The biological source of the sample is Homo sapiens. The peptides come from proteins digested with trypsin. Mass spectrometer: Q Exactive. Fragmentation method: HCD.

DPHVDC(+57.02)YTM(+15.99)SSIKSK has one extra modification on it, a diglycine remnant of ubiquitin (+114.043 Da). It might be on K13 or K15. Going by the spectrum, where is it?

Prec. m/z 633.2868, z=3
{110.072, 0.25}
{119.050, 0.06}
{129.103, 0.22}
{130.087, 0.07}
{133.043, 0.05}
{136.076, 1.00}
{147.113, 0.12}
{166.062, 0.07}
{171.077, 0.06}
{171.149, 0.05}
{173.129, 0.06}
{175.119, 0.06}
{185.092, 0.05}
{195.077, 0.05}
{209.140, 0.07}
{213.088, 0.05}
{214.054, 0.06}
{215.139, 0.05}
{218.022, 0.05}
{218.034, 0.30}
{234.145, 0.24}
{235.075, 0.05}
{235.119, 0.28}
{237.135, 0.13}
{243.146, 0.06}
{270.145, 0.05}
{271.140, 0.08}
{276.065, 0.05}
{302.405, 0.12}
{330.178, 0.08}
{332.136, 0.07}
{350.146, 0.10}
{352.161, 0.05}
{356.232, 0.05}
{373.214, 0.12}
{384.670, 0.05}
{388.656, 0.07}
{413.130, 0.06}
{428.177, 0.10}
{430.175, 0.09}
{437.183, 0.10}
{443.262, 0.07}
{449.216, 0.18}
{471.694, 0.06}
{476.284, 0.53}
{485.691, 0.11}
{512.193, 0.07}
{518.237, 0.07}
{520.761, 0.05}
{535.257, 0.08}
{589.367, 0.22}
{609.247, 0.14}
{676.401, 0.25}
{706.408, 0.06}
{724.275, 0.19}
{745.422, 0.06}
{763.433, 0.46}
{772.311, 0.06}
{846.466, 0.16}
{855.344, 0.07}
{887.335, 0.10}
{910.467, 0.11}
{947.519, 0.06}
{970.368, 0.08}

Answer: K13 (DPHVDC(+57.02)YTM(+15.99)SSIK(+114.04)SK). When tested against y1 at 147.113 and y2 at 234.145, the placement at K13 holds and the placement at K15 does not.

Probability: 0.98
Matched peaks: 110.07 imm. H, 129.10 y1-H2O, 130.09 y1-NH3, 133.04 imm. C(cam), 136.08 imm. Y, 147.11 y1, 185.09 a2, 195.08 b2-H2O, 209.14 internal HV-CO, 213.09 b2, 234.15 y2, 235.08 internal M(+15.99)S, 235.12 internal PH, 237.14 internal HV, 276.07 internal DC(+57.02), 330.18 internal K(+114.04)S, 332.14 b3-H2O, 350.15 b3, 352.16 internal HVD, 356.23 internal IK(+114.04), 373.21 y6-H2O++, 443.26 internal SIK(+114.04), 449.22 b4, 476.28 y3, 485.69 b8-H2O++, 512.19 internal HVDC(+57.02), 589.37 y4, 609.25 internal PHVDC(+57.02), 676.40 y5, 724.28 b6, 745.42 y6-H2O, 763.43 y6, 772.31 internal PHVDC(+57.02)Y, 846.47 y7-CH4SO, 887.34 b7, 910.47 y7, 947.52 y8-CH4SO, 970.37 b8-H2O